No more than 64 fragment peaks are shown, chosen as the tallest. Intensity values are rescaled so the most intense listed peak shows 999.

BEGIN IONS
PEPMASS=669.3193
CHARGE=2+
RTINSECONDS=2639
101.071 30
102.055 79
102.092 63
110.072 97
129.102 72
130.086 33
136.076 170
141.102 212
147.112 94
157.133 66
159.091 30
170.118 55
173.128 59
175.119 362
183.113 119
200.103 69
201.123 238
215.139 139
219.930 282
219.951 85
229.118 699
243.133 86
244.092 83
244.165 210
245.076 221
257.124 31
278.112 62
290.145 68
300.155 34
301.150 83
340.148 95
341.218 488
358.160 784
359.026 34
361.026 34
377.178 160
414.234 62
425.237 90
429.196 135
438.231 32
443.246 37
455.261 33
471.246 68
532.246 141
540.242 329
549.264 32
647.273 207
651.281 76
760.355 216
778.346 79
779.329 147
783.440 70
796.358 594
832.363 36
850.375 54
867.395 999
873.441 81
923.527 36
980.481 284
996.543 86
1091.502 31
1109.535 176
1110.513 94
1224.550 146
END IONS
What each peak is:
  101.071 imm Q
  102.055 imm E
  136.076 imm Y
  175.119 y1
  200.103 int(AQ)
  201.123 a2
  215.139 int(EL-CO)
  229.118 b2
  243.133 int(EL)
  245.076 int(DE)
  257.124 int(QQ)
  290.145 y2
  340.148 b3-H2O
  358.160 b3
  377.178 y3
  429.196 int(DELA)
  443.246 a4
  471.246 b4
  540.242 y4
  778.346 y6-H2O
  779.329 y6-NH3
  796.358 y6
  850.375 y7-NH3
  867.395 y7
  980.481 y8
  1091.502 y9-H2O
  1224.550 y10
Rank 1: LDELAQQYSDR
Posterior probability: 99%
Error: -1.4 ppm
Bonds covered: 9 of 10
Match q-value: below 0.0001
Order not shown by the fragments: none

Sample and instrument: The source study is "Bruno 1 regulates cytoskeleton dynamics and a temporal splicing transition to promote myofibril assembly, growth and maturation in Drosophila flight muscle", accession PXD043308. The sample was prepared from Drosophila melanogaster. Sample conditions: material: flight muscle. The proteins were cleaved with trypsin. Precursors were fragmented using HCD; instrument: Q Exactive HF.